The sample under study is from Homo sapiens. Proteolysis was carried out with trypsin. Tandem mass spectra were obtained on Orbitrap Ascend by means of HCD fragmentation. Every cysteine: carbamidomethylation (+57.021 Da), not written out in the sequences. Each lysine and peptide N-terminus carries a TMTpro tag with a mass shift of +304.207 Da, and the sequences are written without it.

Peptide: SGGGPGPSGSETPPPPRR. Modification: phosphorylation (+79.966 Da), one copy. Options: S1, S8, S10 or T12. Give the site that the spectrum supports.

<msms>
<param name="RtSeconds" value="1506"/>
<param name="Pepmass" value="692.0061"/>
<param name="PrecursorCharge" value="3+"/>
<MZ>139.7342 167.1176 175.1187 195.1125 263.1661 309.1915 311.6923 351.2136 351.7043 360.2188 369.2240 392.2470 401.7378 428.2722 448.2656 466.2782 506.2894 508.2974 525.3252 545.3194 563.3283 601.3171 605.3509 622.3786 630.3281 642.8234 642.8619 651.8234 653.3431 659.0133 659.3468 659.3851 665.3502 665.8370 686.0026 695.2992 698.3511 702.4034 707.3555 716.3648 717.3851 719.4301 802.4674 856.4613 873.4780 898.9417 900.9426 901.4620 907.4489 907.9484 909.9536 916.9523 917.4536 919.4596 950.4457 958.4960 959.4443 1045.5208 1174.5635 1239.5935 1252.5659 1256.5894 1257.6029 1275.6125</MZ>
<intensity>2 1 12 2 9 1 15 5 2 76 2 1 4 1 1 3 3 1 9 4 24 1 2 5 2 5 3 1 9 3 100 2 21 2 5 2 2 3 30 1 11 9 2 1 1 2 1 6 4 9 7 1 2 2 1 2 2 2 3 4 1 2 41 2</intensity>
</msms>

T12 is the site: SGGGPGPSGSET[Phospho]PPPPRR. Agreement with b10+ at 1045.5208 and b11+ at 1174.5635 is found for T12 but not for S10. Judged by b9+ at 958.4960, b10+ at 1045.5208 and b11+ at 1174.5635, the fit is to T12 and not to S8. The site that agrees with b3+ at 506.2894, b6+ at 717.3851 and b11+ at 1174.5635 is T12 and not S1.

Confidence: very high
Peak annotations: 167.1176 is internal PP-CO | 175.1187 is y1+ | 195.1125 is internal PP | 263.1661 is y4++ | 311.6923 is y5++ | 351.2136 is internal PPR | 351.7043 is y6-NH3++ | 360.2188 is y6++ | 392.2470 is b1+ | 401.7378 is y7-H3PO4++ | 428.2722 is y3+ | 448.2656 is internal PPPR | 506.2894 is b3+ | 508.2974 is y4-NH3+ | 525.3252 is y4+ | 545.3194 is internal PPPPR | 605.3509 is y5-NH3+ | 622.3786 is y5+ | 630.3281 is y12-H3PO4++ | 659.3468 is precursor-H3PO4+++ | 686.0026 is precursor-H2O+++ | 702.4034 is y6-NH3+ | 717.3851 is b6+ | 719.4301 is y6+ | 802.4674 is y7-H3PO4+ | 873.4780 is a8+ | 901.4620 is b8+ | 950.4457 is b17++ | 958.4960 is b9+ | 1045.5208 is b10+ | 1174.5635 is b11+ | 1257.6029 is b12-H3PO4+